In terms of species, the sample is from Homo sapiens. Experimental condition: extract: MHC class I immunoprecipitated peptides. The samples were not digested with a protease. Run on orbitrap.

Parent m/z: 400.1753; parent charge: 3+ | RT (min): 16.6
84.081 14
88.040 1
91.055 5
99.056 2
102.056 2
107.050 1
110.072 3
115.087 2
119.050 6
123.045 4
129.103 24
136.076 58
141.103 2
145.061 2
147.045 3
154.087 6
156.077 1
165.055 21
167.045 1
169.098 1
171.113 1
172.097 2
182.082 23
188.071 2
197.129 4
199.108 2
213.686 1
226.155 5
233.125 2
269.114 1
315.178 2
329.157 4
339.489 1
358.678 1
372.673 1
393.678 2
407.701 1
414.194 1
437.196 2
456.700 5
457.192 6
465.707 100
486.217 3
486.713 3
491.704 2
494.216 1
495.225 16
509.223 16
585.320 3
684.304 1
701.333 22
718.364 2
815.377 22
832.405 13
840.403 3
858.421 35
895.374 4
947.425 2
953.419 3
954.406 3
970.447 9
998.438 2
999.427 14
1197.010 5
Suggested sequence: GSERRDNDSY (99%)
Mods: none; Formula: C46H71N17O21; Intensity explained: 53%; Cleavages seen: 5 of 9; From protein: Probable helicase senataxin (SETX, Q7Z333); Taxon: Homo sapiens; Precursor neutral mass: 1197.504 Da
Annotation:
imm. D	88.040
imm. E	102.056
imm. Y	136.076
b2	145.061
y1	182.082
y2	269.114
b8-H2O++	456.700
b8-NH3++	457.192
b8++	465.707
b9++	509.223
b6-NH3	684.304
b6	701.333
b7	815.377
b9-H2O	999.427